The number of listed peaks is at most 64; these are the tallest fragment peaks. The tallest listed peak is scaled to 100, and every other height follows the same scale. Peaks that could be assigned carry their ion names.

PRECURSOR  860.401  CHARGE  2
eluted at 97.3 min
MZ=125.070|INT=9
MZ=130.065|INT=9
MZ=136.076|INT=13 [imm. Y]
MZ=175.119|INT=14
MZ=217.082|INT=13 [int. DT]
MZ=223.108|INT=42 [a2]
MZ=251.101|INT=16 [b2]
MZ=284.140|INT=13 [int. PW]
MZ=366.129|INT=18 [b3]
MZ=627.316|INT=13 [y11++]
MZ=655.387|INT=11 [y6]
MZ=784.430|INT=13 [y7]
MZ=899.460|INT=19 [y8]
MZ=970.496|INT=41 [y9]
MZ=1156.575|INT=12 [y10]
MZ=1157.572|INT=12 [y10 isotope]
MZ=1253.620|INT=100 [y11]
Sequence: SYDTPWADELQRPAA
Probability correct: 0.99
Modifications: none | Molecular formula: C76H110N20O26 | Theoretical neutral mass: 1718.7900 Da | Share of listed intensity explained: 92% | Backbone bonds with an ion: 8 of 14 | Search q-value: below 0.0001 | Protein match: UDP-N-acetylglucosamine diphosphorylase (CHLRE_07g345300v5, A0A2K3DKW5) | Residues whose order the peaks leave open: S1-Y2, L10-A15

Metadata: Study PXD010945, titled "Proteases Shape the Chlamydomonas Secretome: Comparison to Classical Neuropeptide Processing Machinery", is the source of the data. The analysed material came from Chlamydomonas reinhardtii. The enzyme used for digestion was trypsin. Measurements were performed with Orbitrap Fusion as the instrument.